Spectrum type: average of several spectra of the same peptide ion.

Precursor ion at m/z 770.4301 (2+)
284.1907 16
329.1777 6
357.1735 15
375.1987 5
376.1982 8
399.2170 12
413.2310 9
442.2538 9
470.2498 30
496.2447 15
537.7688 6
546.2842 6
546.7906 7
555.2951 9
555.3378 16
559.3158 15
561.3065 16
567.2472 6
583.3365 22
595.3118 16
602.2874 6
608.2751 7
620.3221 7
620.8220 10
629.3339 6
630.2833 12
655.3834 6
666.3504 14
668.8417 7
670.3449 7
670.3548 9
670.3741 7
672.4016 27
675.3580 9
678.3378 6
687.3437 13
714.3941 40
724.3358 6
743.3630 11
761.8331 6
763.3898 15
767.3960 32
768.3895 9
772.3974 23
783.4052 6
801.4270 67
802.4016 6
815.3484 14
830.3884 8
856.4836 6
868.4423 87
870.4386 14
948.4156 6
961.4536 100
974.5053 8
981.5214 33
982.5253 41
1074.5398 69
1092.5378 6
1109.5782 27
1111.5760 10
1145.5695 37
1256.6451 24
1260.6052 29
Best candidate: ALVFQITTAVASYR 99%
Modified residues: none
Monoisotopic mass: 1538.8457 Da
Peak assignments:
284.19	b3
329.18	int. AVAS
375.20	y7-H2O^2
496.24	y4
546.28	y10-H2O^2
546.79	y10-H2O^2 iso1
555.30	y10^2
559.32	b5
595.31	y5
620.32	y11-NH3^2
620.82	y11-NH3^2 iso1
666.35	y6
672.40	b6
767.40	y7
768.39	y7 iso1
856.48	b8-H2O
868.44	y8
981.52	y9
982.53	y9 iso1
1109.58	y10
1256.65	y11

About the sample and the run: The specimen is from Zea mays. Fragmentation: CID.